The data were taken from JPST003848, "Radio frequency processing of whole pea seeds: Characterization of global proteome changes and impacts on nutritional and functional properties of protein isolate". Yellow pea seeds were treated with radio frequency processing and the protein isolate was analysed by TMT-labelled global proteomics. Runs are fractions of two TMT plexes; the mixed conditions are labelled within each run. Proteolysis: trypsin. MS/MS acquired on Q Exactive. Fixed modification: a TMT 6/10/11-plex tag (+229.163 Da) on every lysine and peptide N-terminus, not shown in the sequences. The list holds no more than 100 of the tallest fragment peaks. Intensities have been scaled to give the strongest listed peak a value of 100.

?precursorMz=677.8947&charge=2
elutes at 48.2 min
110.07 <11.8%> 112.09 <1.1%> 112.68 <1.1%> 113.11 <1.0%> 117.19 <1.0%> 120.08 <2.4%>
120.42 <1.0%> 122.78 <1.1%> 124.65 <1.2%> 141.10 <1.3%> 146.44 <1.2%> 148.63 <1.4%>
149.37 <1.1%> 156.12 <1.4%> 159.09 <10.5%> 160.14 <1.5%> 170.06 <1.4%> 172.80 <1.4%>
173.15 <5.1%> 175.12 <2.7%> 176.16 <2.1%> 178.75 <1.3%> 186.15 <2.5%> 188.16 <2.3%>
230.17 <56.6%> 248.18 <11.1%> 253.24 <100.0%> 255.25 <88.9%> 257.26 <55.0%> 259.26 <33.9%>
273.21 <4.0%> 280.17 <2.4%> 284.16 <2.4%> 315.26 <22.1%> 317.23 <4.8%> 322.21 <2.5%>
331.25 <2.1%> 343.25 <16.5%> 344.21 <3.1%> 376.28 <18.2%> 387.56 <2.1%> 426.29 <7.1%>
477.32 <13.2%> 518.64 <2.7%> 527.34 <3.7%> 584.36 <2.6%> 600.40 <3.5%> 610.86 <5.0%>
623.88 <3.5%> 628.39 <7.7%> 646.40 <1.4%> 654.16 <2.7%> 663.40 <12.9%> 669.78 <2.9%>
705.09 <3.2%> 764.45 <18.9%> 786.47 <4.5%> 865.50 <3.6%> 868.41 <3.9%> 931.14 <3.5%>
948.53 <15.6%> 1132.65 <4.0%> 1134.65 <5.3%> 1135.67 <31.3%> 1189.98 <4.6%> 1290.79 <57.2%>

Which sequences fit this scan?
#1 LM[Oxidation]TTWTK: 99%

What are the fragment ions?
376.28 y1, 477.32 y2, 663.40 y3, 764.45 y4, 865.50 y5, 343.25 b1, 948.53 y6-64, 426.29 b2-64, 527.34 b3-64, 628.39 b4-64, 315.26 a1, 159.09 imm(W), 230.17 intact tag

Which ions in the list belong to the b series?
b1.

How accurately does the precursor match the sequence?
From the calculated m/z, 677.8939, an error of +1.2 ppm follows.

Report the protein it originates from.
Aminopeptidase (KIW84_051242, A0A9D4WJM1, Pisum sativum), residues 499 to 505; number of other genes with the same peptide: 7.